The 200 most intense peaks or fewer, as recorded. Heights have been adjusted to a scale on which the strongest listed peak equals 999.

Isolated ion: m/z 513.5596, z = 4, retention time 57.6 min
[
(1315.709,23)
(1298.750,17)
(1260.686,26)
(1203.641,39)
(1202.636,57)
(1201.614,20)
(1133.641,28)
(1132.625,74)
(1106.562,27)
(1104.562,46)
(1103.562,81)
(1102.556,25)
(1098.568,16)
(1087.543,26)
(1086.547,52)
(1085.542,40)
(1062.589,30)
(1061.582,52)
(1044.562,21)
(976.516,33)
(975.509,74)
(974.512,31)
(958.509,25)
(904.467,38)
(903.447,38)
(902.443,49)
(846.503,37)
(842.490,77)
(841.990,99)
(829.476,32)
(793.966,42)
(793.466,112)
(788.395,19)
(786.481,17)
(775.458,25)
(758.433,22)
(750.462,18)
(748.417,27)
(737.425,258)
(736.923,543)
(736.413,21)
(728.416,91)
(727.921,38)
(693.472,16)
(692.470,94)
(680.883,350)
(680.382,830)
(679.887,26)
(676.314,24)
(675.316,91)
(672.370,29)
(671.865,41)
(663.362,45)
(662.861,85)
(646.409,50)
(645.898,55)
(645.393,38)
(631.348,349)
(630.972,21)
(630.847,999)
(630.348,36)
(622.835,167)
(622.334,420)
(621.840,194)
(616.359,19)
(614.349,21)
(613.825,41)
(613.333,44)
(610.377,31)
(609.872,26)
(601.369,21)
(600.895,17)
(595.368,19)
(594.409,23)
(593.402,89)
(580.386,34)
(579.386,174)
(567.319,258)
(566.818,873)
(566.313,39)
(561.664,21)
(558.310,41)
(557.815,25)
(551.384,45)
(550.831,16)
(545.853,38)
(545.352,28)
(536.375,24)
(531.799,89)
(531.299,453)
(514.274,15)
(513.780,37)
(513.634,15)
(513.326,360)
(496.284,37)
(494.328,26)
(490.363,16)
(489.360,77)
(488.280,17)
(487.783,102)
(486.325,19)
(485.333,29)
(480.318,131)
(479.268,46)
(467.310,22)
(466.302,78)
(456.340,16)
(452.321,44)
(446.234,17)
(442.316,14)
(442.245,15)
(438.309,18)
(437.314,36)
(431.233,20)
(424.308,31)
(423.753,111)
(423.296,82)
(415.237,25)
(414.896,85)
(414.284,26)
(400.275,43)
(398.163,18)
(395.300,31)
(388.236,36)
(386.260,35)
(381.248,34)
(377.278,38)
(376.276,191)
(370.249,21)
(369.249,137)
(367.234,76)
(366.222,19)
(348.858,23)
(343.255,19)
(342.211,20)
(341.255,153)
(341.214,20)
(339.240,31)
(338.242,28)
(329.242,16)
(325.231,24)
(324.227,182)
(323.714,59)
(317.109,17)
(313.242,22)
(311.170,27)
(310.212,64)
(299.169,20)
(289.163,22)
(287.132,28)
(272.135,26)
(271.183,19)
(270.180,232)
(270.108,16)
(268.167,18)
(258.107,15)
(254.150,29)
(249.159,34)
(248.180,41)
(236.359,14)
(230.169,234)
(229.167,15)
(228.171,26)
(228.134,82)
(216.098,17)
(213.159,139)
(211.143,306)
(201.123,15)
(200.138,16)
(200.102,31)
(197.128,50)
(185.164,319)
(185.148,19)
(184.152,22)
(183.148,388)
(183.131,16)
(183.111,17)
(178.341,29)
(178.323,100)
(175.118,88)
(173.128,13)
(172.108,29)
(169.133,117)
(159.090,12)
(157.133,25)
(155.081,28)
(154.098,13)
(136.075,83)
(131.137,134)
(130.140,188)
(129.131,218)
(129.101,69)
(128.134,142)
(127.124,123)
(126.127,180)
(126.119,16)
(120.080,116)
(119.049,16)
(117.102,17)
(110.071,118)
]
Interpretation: VLGVPIIVQASQAEK(tmt)NR, very strong, 99%
Modifications: a TMT 6/10/11-plex tag on K15
Theoretical neutral mass: 2050.2102 Da
Precursor error: -0.4 ppm
Explained intensity: 72%
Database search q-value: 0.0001
Taxon: Homo sapiens
Residues whose order the peaks leave open: V1-L2
Identified fragments: 630.847 y9(2+), 566.818 y8(2+), 680.382 y10(2+), 736.923 y11(2+), 531.299 y7(2+), 622.334 y9-17(2+), 183.148 internal-PI-28, 680.883 y10(2+) 13C, 631.348 y9(2+) 13C, 185.164 a2, 211.143 internal-PI, 567.319 y8(2+) 13C, 737.425 y11(2+) 13C, 230.169 whole tag, 270.180 b3, 129.131 reporter ion, 621.840 y9-18(2+), 130.140 reporter ion, 324.227 internal-PII, 126.127 reporter ion, 579.386 b6, 622.835 y9-17(2+) 13C, 341.255 a4, 128.134 reporter ion, 213.159 b2, 369.249 b4, 131.137 reporter ion, 127.124 reporter ion, 169.133 internal-VP-28, 793.466 y12(2+), 423.753 y5(2+), 487.783 y6(2+), 841.990 y13(2+), 692.470 b7, 728.416 y11-17(2+), 531.799 y7(2+) 13C, 175.118 y1, 228.134 internal-VQ, 423.296 internal-VPII, 466.302 b5, 842.490 y13(2+) 13C, 367.234 internal-LGVP, 1132.625 y8, 310.212 internal-VPI, 323.714 y3(2+), 1061.582 y7, 197.128 internal-VP, 479.268 y6-17(2+), 793.966 y12(2+) 13C, 671.865 y10-17(2+), 727.921 y11-18(2+), 846.503 y5, 388.236 y4(2+), 580.386 b6 13C, 829.476 y5-17, 200.102 internal-QA, 1062.589 y7 13C, 254.150 internal-GVP, 672.370 y10-17(2+) 13C, 172.108 internal-QA-28, 287.132 internal-QAS, 1260.686 y9, 272.135 y2-17, 415.237 y5-17(2+), 775.458 y4, 557.815 y8-18(2+), 325.231 internal-PII 13C, 289.163 y2, 467.310 b5 13C, 758.433 y4-17, 184.152 internal-PI-28 13C, 561.664 y13(3+), 1044.562 y7-17, 370.249 b4 13C, 299.169 internal-VQA, 271.183 b3 13C, 438.309 a5, 216.098 internal-SQ, 126.119 reporter ion, 200.138 internal-VQ-28, 693.472 b7 13C

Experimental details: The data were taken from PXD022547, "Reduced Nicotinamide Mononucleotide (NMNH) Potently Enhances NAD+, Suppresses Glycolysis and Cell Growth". The sample comes from Homo sapiens. Sample conditions: material: cultured cells. Digestion enzyme: trypsin. The measurements used Orbitrap Fusion Lumos as the mass spectrometer and HCD for fragmentation.